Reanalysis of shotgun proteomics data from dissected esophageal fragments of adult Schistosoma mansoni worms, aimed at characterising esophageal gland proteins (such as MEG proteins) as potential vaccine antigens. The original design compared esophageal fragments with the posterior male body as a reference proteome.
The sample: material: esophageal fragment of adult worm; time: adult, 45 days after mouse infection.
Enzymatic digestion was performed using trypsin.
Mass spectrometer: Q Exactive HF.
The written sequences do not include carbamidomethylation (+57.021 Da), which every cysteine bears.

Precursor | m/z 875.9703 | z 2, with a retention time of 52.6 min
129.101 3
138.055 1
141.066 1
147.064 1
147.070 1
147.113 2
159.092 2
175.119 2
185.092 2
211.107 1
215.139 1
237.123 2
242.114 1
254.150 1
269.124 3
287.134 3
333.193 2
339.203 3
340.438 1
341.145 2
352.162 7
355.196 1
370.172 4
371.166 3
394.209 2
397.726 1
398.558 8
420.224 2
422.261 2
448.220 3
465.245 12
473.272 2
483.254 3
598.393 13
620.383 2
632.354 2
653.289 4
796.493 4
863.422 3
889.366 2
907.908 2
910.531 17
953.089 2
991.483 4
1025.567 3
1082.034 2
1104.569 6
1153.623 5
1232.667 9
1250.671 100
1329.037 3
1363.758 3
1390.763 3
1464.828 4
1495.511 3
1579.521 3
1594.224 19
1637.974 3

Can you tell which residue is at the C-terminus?
Lysine, K.

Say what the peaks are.
y1 147.113, y5 598.393, y7 796.493, y9 910.531, y10 1025.567, y12 1153.623, y13 1250.671, y14 1363.758, b4 287.134, y1-H2O 129.101, y13-H2O 1232.667, b4-H2O 269.124, b5-H2O 370.172, b6-H2O 483.254, internal-TL 215.139, internal-PLQ 339.203, internal-PGAD 341.145

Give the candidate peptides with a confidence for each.
1. GGATTLPGADGGPTPLQLK, 0.99

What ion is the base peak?
The peak at m/z 1250.671 is assigned to y13, which represents the last 13 residues (PGADGGPTPLQLK), charge 1+.

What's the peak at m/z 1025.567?
The peak at m/z 1025.567 is assigned to y10, which represents the last 10 residues (DGGPTPLQLK), charge 1+.